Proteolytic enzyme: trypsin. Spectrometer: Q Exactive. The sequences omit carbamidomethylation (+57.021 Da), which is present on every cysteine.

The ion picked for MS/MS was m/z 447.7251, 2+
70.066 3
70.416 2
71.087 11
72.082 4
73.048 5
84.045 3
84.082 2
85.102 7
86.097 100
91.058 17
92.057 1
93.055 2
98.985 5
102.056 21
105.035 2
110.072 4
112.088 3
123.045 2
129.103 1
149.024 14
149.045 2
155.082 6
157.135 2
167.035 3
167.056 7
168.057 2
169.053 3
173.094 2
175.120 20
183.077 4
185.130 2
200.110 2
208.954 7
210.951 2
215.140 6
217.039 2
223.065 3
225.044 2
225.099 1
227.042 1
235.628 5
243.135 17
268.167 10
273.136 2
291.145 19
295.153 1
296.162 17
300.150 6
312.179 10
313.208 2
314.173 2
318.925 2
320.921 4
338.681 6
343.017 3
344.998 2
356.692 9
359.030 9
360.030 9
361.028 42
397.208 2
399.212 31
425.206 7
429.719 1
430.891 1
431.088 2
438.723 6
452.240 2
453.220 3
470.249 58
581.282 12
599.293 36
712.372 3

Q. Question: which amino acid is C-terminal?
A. Arginine, symbol R.

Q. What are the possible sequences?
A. [Gln->pyro-Glu]-QALEASHR
Probability correct: 99%

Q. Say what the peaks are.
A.
86.10	L/I immonium
470.25	y4
599.29	y5
399.21	y3
102.06	E immonium
175.12	y1
291.15	y5-H2O++
296.16	b3
243.14	int. LE
581.28	y5-H2O
268.17	a3
312.18	y2
356.69	y6++
425.21	b4
215.14	int. LE-CO
155.08	a2
300.15	y5++
438.72	precursor-H2O++
235.63	y4++
183.08	b2
110.07	H immonium
712.37	y6
453.22	y4-NH3
112.09	R-NH3 immonium
84.05	a1
452.24	y4-H2O
314.17	int. ALE
397.21	a4
157.14	int. AL-CO
185.13	int. AL
295.15	y2-NH3
225.10	int. SH

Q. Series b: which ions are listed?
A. b2, b3 and b4.

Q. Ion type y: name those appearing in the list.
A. y1, y2, y3, y4, y5 and y6.

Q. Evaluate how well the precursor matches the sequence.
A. +0.1 ppm, based on a calculated m/z of 447.7250.